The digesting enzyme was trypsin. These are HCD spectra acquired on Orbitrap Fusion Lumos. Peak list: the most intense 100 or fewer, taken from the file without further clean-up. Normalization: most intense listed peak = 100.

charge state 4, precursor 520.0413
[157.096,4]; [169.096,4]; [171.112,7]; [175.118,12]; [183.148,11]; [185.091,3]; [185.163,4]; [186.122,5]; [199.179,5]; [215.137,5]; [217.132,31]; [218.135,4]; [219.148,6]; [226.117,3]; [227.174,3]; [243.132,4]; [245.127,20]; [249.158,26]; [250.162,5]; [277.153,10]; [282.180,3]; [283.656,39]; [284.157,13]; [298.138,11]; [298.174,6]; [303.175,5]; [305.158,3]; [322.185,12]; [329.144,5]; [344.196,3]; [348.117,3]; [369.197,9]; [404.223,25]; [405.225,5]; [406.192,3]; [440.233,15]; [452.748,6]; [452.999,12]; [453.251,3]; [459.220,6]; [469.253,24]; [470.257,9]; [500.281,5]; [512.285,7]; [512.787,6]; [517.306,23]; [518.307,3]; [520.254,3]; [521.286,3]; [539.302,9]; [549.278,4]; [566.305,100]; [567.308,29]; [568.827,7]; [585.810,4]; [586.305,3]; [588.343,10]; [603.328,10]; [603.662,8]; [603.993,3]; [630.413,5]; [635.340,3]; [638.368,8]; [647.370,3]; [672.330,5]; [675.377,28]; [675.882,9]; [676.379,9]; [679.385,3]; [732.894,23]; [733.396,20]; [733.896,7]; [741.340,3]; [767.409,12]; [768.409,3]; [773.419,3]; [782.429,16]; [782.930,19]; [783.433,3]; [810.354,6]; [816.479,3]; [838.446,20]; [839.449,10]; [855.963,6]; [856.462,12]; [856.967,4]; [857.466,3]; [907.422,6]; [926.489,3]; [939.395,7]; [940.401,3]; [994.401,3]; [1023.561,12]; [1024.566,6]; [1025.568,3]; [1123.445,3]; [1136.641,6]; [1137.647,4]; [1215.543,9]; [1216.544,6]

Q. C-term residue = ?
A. The residue is arginine (R).

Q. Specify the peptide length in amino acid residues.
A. It contains 20 residues.

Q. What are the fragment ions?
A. 171.112 b2+, 175.118 y1+, 329.144 internal-VDGG, 344.196 internal-VPF, 369.197 y3+, 440.233 y4+, 452.748 y17++++, 452.999 y17++++ M+1, 453.251 y17++++ M+2, 459.220 internal-PFVD, 512.285 y9++, 512.787 y9++ M+1, 539.302 y5+, 568.827 y10++, 603.328 y17+++, 603.662 y17+++ M+1, 603.993 y17+++ M+2, 638.368 y6+, 675.377 y13++, 675.882 y13++ M+1, 676.379 y13++ M+2, 732.894 y14++, 733.396 y14++ M+1, 733.896 y14++ M+2, 767.409 y7+, 768.409 y7+ M+1, 773.419 y15-H2O++, 782.429 y15++, 782.930 y15++ M+1, 783.433 y15++ M+2, 838.446 y8+, 839.449 y8+ M+1, 855.963 y16++, 856.462 y16++ M+1, 856.967 y16++ M+2, 857.466 y16++ M+3, 1023.561 y9+, 1024.566 y9+ M+1, 1025.568 y9+ M+2, 1136.641 y10+, 1137.647 y10+ M+1

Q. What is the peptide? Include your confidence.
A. IGVPFVDGGVIK(cam)AEVVAHGR (strong)